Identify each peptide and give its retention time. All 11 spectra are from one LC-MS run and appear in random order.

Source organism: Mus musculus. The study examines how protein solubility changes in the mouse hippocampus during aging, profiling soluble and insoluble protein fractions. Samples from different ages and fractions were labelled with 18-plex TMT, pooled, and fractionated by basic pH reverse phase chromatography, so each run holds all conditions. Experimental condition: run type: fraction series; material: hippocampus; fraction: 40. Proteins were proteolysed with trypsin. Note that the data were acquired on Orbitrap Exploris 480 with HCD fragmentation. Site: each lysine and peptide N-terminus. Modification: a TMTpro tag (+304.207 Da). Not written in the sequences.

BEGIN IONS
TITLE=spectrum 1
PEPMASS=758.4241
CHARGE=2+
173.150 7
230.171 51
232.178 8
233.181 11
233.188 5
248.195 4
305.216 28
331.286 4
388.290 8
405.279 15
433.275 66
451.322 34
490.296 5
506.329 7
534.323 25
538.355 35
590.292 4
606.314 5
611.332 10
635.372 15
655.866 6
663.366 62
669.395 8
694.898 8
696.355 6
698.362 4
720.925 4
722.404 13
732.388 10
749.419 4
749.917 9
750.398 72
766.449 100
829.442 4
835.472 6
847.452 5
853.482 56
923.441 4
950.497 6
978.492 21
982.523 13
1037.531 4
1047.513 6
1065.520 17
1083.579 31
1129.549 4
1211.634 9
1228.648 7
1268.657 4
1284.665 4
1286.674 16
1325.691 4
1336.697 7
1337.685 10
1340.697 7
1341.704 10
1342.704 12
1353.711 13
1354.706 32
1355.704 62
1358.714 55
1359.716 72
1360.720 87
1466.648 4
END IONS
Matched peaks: 451.322 is y1 +K, 538.355 is y2 +S, 669.395 is y3 +M, 766.449 is y4 +P, 853.482 is y5 +S, 982.523 is y6 +E, 1083.579 is y7 +T, 433.275 is b1 +Q, 534.323 is b2 +T, 663.366 is b3 +E, 750.398 is b4 +S, 847.452 is b5 +P, 978.492 is b6 +M, 1065.520 is b7 +S, 835.472 is y5-H2O, 732.388 is b4-H2O, 829.442 is b5-H2O, 1047.513 is b7-H2O, 405.279 is a1, 506.329 is a2, 635.372 is a3, 722.404 is a4, 950.497 is a6, 1037.531 is a7, 749.419 is parent-H2O 2+, 749.917 is parent-NH3 2+, 305.216 is whole tag
Likeliest peptide: QTESPMSK
Est. probability: 0.99
RT: 50.5 min

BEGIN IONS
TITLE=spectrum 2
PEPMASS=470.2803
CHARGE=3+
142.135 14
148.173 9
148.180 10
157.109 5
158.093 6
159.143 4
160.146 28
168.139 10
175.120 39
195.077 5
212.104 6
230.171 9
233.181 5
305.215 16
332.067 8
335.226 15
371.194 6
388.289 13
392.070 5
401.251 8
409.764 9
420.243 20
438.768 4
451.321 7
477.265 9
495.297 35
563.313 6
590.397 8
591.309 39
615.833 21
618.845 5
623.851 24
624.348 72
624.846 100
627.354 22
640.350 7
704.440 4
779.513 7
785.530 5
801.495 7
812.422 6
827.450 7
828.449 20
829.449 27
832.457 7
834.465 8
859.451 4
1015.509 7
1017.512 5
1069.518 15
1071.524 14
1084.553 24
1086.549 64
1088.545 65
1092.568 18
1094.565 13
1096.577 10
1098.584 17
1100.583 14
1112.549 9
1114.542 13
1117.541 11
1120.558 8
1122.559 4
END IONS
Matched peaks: 175.120 is y1 +R, 409.764 is y4 2+ +PNK, 495.297 is y6 2+ +GN, 420.243 is b1 +D, 477.265 is b2 +G, 591.309 is b3 +N, 157.109 is y1-H2O, 158.093 is y1-NH3, 590.397 is y2-NH3, 704.440 is y3-NH3, 801.495 is y4-NH3, 401.251 is y4-NH3 2+, 563.313 is a3, 305.215 is whole tag
Likeliest peptide: DGNPNKR
Est. probability: 0.90
RT: 11.6 min

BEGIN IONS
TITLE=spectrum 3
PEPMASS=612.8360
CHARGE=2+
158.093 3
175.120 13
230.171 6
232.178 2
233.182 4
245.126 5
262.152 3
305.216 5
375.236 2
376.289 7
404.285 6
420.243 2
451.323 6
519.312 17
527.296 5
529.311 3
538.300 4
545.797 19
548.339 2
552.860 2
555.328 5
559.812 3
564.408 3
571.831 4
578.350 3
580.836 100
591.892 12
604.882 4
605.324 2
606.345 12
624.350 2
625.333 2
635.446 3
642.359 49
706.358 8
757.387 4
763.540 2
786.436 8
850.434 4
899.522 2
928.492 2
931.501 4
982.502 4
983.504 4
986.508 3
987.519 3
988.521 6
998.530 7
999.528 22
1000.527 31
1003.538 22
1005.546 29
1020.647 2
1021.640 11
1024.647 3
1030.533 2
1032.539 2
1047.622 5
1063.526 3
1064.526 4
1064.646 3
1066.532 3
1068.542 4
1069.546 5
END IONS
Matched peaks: 175.120 is y1 +R, 262.152 is y2 +S, 375.236 is y3 +L, 706.358 is y6 +SPM[Oxidation], 404.285 is b1 +V, 519.312 is b2 +D, 606.345 is b3 +S, 850.434 is b5 +PM[Oxidation], 158.093 is y1-NH3, 245.126 is y2-NH3, 555.328 is y5-CH4SO, 642.359 is y6-CH4SO, 757.387 is y7-CH4SO, 786.436 is b5-CH4SO, 899.522 is b6-CH4SO, 1032.539 is b7-H2O, 376.289 is a1, 578.350 is a3, 580.836 is parent-CH4SO 2+, 305.216 is whole tag
Likeliest peptide: VDSPM[Oxidation]LSR
Est. probability: 0.99
RT: 47.3 min

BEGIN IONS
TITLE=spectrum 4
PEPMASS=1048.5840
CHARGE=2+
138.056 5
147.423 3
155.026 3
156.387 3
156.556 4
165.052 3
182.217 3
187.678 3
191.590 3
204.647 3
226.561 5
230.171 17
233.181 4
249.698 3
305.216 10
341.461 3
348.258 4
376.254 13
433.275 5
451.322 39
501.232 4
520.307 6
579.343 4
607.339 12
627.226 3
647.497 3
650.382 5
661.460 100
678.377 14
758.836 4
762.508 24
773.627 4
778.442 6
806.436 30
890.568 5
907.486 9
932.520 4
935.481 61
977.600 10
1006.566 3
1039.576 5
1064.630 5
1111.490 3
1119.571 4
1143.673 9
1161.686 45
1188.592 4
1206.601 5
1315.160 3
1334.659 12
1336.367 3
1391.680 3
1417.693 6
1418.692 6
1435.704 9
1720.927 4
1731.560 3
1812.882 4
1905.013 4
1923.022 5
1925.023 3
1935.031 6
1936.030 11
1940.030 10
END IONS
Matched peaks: 451.322 is y1 +K, 661.460 is y3 +PL, 762.508 is y4 +T, 890.568 is y5 +Q, 977.600 is y6 +S, 1064.630 is y7 +S, 1161.686 is y8 +P, 376.254 is b1 +A, 433.275 is b2 +G, 520.307 is b3 +S, 607.339 is b4 +S, 678.377 is b5 +A, 806.436 is b6 +Q, 935.481 is b7 +E, 1119.571 is b9 +PS, 1206.601 is b10 +S, 1334.659 is b11 +Q, 1435.704 is b12 +T, 1143.673 is y8-H2O, 1188.592 is b10-H2O, 1417.693 is b12-H2O, 348.258 is a1, 579.343 is a4, 650.382 is a5, 778.442 is a6, 907.486 is a7, 1039.576 is parent-H2O 2+, 501.232 is internal PSSQT, 305.216 is whole tag, 1418.692 is b12-H2O 13C
Likeliest peptide: AGSSAQEPSSQTPLK
Est. probability: 0.99
RT: 70.9 min

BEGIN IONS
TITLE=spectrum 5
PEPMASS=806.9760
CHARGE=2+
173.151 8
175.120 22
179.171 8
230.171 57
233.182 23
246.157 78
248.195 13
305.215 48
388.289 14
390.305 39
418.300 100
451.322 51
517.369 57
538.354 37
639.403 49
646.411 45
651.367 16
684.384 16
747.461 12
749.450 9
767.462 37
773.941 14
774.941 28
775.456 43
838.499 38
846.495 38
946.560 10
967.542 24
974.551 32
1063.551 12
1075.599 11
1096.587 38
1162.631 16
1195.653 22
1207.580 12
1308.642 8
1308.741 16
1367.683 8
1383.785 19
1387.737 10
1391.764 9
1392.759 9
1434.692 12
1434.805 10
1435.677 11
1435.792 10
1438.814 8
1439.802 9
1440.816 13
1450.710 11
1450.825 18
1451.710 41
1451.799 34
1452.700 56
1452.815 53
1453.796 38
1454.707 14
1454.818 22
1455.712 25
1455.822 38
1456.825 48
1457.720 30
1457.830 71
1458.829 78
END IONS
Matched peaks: 451.322 is y1 +K, 538.354 is y2 +S, 639.403 is y3 +T, 767.462 is y4 +Q, 838.499 is y5 +A, 967.542 is y6 +E, 1096.587 is y7 +E, 1195.653 is y8 +V, 418.300 is b1 +L, 517.369 is b2 +V, 646.411 is b3 +E, 775.456 is b4 +E, 846.495 is b5 +A, 974.551 is b6 +Q, 1075.599 is b7 +T, 1162.631 is b8 +S, 749.450 is y4-H2O, 390.305 is a1, 747.461 is a4, 946.560 is a6, 305.215 is whole tag
Likeliest peptide: LVEEAQTSK
Est. probability: 0.99
RT: 85.3 min

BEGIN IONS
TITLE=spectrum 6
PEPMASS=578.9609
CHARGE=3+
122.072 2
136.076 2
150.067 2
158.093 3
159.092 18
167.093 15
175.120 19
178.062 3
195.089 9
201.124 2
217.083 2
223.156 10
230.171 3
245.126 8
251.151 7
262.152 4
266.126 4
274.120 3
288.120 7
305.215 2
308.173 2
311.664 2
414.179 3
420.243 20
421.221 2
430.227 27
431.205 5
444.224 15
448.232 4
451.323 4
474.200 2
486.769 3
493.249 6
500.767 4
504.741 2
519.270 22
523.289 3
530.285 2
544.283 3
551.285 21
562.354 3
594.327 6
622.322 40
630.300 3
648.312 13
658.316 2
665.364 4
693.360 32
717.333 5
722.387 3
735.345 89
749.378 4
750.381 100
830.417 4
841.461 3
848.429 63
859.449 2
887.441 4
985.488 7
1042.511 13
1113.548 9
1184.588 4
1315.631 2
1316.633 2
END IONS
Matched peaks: 175.120 is y1 +R, 262.152 is y2 +S, 448.232 is y3 +W, 519.270 is y4 +A, 648.312 is y5 +E, 735.345 is y6 +S, 848.429 is y7 +L, 985.488 is y8 +H, 493.249 is y8 2+, 1042.511 is y9 +G, 1113.548 is y10 +A, 1184.588 is y11 +A, 1315.631 is y12 +M, 658.316 is y12 2+, 420.243 is b1 +D, 551.285 is b2 +M, 622.322 is b3 +A, 693.360 is b4 +A, 750.381 is b5 +G, 887.441 is b6 +H, 444.224 is b6 2+, 500.767 is b7 2+ +L, 544.283 is b8 2+ +S, 158.093 is y1-NH3, 245.126 is y2-NH3, 430.227 is y3-H2O, 431.205 is y3-NH3, 630.300 is y5-H2O, 717.333 is y6-H2O, 830.417 is y7-H2O, 523.289 is a2, 594.327 is a3, 665.364 is a4, 722.387 is a5, 859.449 is a6, 167.093 is internal GH-CO, 195.089 is internal GH, 201.124 is internal LS, 217.083 is internal SE, 223.156 is internal HL-CO, 251.151 is internal HL, 266.126 is internal AGH, 274.120 is internal WS, 288.120 is internal SEA, 308.173 is internal GHL, 474.200 is internal SEAW, 159.092 is Imm-W, 305.215 is whole tag, 1316.633 is y12 13C
Likeliest peptide: DMAAGHLSEAWSR
Est. probability: 0.99
RT: 86.1 min

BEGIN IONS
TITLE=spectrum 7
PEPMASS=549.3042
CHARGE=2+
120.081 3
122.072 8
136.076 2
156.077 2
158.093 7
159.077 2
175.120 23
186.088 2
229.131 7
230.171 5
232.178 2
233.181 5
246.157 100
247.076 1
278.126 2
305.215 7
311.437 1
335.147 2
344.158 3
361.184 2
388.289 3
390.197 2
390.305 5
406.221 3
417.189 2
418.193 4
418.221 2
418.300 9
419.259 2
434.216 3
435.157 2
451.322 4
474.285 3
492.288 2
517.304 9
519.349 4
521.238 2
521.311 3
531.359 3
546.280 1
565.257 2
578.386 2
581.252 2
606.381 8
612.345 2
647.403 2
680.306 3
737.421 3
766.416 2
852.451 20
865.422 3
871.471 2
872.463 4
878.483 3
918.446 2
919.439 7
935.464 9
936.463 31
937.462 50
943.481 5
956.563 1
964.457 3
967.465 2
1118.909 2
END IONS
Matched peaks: 175.120 is y1 +R, 246.157 is y2 +A, 361.184 is y3 +D, 680.306 is y6 +TSM, 418.300 is b1 +I, 519.349 is b2 +T, 606.381 is b3 +S, 737.421 is b4 +M, 852.451 is b5 +D, 158.093 is y1-NH3, 229.131 is y2-NH3, 344.158 is y3-NH3, 390.305 is a1, 578.386 is a3, 247.076 is internal MD, 435.157 is internal TSMD, 305.215 is whole tag
Likeliest peptide: ITSMDAR
Est. probability: 0.99
RT: 47.7 min

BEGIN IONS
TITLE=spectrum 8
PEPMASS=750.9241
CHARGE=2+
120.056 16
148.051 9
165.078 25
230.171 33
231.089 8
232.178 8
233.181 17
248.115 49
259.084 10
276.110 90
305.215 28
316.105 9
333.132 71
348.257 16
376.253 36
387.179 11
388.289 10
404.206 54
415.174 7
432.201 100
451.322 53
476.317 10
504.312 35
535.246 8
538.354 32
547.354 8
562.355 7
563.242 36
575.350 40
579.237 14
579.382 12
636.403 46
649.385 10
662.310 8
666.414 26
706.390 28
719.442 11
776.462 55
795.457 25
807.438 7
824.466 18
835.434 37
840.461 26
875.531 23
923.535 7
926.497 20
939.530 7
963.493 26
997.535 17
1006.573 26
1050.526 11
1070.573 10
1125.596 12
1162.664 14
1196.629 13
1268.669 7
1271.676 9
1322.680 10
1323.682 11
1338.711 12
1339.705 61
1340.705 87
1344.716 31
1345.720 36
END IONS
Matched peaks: 451.322 is y1 +K, 538.354 is y2 +S, 666.414 is y3 +Q, 795.457 is y4 +E, 926.497 is y5 +M, 997.535 is y6 +A, 1125.596 is y7 +Q, 376.253 is b1 +A, 504.312 is b2 +Q, 575.350 is b3 +A, 706.390 is b4 +M, 835.434 is b5 +E, 963.493 is b6 +Q, 1050.526 is b7 +S, 649.385 is y3-NH3, 348.257 is a1, 476.317 is a2, 547.354 is a3, 807.438 is a5, 305.215 is whole tag
Likeliest peptide: AQAMEQSK
Est. probability: 0.99
RT: 47.7 min

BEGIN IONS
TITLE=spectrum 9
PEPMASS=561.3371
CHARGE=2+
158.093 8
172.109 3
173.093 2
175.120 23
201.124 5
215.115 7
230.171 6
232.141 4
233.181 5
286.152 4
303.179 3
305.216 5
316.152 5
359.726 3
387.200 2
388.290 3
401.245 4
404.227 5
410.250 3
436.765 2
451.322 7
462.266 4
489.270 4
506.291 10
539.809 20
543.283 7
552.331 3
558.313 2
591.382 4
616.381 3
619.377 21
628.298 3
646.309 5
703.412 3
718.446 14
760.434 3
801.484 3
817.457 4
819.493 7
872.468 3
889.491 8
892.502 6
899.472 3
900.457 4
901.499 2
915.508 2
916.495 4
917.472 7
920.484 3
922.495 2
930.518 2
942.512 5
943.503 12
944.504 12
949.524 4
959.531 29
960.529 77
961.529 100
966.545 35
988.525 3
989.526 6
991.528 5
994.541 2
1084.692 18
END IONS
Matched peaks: 175.120 is y1 +R, 232.141 is y2 +G, 303.179 is y3 +A, 404.227 is y4 +T, 616.381 is y6 +LV, 703.412 is y7 +S, 760.434 is y8 +G, 506.291 is b3 +GGS, 619.377 is b4 +L, 718.446 is b5 +V, 819.493 is b6 +T, 158.093 is y1-NH3, 215.115 is y2-NH3, 286.152 is y3-NH3, 387.200 is y4-NH3, 401.245 is b2-H2O, 801.484 is b6-H2O, 591.382 is a4, 552.331 is parent-H2O 2+, 305.216 is whole tag
Likeliest peptide: GGSLVTAGR
Est. probability: 0.99
RT: 34.5 min

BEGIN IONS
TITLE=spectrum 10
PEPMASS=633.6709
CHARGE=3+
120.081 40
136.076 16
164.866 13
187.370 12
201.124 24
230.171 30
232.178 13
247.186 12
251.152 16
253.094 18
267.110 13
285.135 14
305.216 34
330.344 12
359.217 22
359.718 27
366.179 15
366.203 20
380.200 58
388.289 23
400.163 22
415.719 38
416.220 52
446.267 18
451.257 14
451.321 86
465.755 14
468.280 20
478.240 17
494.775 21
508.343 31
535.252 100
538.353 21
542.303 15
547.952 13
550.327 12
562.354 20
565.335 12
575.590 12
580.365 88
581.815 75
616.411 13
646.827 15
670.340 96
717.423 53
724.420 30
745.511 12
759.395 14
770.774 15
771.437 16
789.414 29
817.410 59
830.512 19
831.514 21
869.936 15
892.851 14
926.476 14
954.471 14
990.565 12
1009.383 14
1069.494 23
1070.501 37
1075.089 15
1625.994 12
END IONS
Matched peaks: 451.321 is y1 +K, 580.365 is y2 +E, 717.423 is y3 +H, 359.217 is y3 2+, 830.512 is y4 +L, 468.280 is b1 +Y, 670.340 is b3 +SD, 817.410 is b4 +F, 954.471 is b5 +H, 1069.494 is b6 +D, 535.252 is b6 2+, 562.354 is y2-H2O, 789.414 is a4, 926.476 is a5, 366.179 is internal HDL, 400.163 is internal DFH, 120.081 is Imm-F, 136.076 is Imm-Y, 305.216 is whole tag
Likeliest peptide: YSDFHDLHEK
Est. probability: 0.99
RT: 73.9 min

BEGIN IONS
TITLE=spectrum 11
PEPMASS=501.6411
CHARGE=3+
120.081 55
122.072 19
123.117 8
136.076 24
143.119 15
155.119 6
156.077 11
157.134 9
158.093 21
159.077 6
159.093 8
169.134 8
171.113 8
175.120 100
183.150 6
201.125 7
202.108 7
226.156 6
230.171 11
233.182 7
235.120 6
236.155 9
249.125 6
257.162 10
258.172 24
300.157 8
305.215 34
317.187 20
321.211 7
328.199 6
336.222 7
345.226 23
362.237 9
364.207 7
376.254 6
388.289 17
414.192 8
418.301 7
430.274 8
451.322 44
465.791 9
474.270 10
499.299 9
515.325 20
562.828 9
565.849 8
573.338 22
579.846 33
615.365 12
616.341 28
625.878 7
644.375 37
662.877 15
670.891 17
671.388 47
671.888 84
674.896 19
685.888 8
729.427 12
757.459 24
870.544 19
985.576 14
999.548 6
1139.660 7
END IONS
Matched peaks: 175.120 is y1 +R, 345.226 is y3 +AV, 474.270 is y4 +E, 573.338 is y5 +V, 644.375 is y6 +A, 757.459 is y7 +L, 870.544 is y8 +L, 985.576 is y9 +D, 362.237 is b1 +G, 317.187 is b3 2+ +RD, 430.274 is b5 2+ +LL, 465.791 is b6 2+ +A, 515.325 is b7 2+ +V, 579.846 is b8 2+ +E, 615.365 is b9 2+ +A, 158.093 is y1-NH3, 257.162 is y2-NH3, 328.199 is y3-NH3, 562.828 is y10-NH3 2+, 616.341 is b3-NH3, 729.427 is b4-NH3, 143.119 is internal AV-CO, 171.113 is internal AV, 300.157 is internal AVE, 305.215 is whole tag
Likeliest peptide: GRDLLAVEAVR
Est. probability: 0.99
RT: 86.4 min